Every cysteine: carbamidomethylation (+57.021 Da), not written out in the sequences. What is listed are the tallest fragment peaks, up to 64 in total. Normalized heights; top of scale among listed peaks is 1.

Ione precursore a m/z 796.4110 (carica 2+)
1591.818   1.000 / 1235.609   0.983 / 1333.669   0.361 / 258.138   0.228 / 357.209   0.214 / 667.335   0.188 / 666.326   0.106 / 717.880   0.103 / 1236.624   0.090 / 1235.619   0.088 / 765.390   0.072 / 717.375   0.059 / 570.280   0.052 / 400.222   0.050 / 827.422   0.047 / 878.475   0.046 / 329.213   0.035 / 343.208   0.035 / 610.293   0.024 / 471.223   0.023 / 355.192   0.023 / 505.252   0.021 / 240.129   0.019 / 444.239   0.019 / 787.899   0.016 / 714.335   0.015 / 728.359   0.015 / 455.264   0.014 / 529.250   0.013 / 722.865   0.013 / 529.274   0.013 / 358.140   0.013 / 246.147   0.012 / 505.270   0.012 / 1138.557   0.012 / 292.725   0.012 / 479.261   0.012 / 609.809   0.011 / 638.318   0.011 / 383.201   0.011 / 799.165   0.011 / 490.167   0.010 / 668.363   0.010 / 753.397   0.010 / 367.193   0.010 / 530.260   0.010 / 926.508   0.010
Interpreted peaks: 343.208 is y3 | 400.222 is y4 | 529.274 is y5 | 666.326 is y6 | 765.390 is y7 | 383.201 is y7^2+ | 878.475 is y8 | 505.270 is y9^2+ | 1138.557 is y10 | 1235.619 is y11 | 717.375 is y13^2+ | 258.138 is b3 | 357.209 is b4 | 714.335 is b7 | 827.422 is b8 | 926.508 is b9 | 609.809 is y11-NH3^2+ | 240.129 is b3-H2O | 329.213 is a4 | 787.899 is parent-NH3^2+ | 1591.818 is parent | 1236.624 is y11 M+1
Match: SAVVPEMLVHEGPAR
Chance of being right: 99%
Modified residues: none
Calculated mass: 1590.8188 Da
Mass error: -7.1 ppm
Cleavages seen: 11 of 14
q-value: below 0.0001
Measured neutral mass: 1590.807 Da
Order taken from the database: S1-A2, P13-R15

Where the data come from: The peptides come from proteins digested with trypsin.